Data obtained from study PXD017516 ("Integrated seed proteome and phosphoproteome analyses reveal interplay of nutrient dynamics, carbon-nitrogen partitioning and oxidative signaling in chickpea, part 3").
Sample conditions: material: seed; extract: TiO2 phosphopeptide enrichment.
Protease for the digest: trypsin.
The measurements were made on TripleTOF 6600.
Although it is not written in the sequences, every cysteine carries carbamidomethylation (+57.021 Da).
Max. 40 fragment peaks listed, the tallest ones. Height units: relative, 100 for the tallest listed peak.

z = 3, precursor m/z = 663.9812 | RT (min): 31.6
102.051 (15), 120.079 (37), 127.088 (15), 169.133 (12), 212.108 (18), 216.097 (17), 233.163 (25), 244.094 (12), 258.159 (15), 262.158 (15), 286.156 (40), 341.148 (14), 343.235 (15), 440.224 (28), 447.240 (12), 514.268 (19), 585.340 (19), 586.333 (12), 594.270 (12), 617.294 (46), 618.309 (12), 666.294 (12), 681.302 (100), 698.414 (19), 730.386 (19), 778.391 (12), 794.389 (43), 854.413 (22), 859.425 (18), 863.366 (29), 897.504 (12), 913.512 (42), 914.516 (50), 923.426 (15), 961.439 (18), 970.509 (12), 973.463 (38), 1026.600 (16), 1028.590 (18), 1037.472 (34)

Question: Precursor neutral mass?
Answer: Evaluating 3 × (m/z − 1.00728) gives 1988.922 Da.

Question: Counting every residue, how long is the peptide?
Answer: The peptide is 17 residues long.

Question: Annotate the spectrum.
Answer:
594.270,y5
681.302,y6 +S
794.389,y7 +I
923.426,y8 +E
1037.472,y9 +N
286.156,b2 +VW
514.268,b4 +LD
854.413,b7 +PNE
730.386,y7-64
859.425,y8-64
258.159,a2
341.148,internal-PNE

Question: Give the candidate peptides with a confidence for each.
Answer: {"VWLDPNEVNEISM[+15.9949]ANSR": "99%"}

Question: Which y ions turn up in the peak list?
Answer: y5, y6, y7, y8 and y9.